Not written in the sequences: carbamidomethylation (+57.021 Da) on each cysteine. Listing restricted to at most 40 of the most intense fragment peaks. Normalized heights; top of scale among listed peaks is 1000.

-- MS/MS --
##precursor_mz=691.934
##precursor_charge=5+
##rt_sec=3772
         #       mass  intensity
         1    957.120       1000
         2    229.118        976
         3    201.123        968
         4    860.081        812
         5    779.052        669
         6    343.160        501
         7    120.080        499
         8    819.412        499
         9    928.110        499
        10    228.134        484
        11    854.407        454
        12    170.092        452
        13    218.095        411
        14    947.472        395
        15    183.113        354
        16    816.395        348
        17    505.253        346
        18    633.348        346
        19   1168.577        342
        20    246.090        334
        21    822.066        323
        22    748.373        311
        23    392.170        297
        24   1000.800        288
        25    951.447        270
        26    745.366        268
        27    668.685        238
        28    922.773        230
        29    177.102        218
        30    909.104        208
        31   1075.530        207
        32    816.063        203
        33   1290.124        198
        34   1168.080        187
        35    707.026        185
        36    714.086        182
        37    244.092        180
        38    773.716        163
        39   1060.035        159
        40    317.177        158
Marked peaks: 120.08 Imm-F, 201.12 a2, 218.10 internal NM-CO, 228.13 internal IN, 229.12 b2, 244.09 internal NE, 246.09 internal NM, 317.18 y5(2+), 343.16 internal DIN, 392.17 y3, 505.25 y4, 633.35 y5, 668.69 y17(3+), 707.03 y18(3+), 745.37 y19(3+), 748.37 y6, 779.05 y20(3+), 819.41 y7, 822.07 y21(3+), 860.08 y22(3+), 909.10 y23(3+), 928.11 y24(3+), 947.47 y8, 957.12 y25(3+), 1000.80 y26(3+), 1060.04 y18(2+), 1075.53 y9, 1168.08 y20(2+), 1168.58 y20(2+) M+1
Putative IDs:
  IDINMSGFNETDDLKRAESMLQQADKLGCR (prob. 99%)
Mods: only the fixed ones
Elemental formula: C142H235N43O51S3
Monoisotopic mass: 3454.6279 Da
Intensity explained: 80%
Protein: Plastin-3 (PLS3, P13797)
Location: 321-350
Observed mass: 3454.634 Da
Residues the ladder does not order: I1-D2, I3-N4, L14-L21, G28-R30

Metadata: The analysed material came from Homo sapiens. Sample conditions: clinical group: histologically normal; time: fetal; material: testis; extract: basic reversed-phase peptide fractionation; method: basic reversed-phase fractionation, LTQ Orbitrap Elite; fraction: 12. The peptides come from proteins digested with trypsin. The spectra were recorded with HCD fragmentation.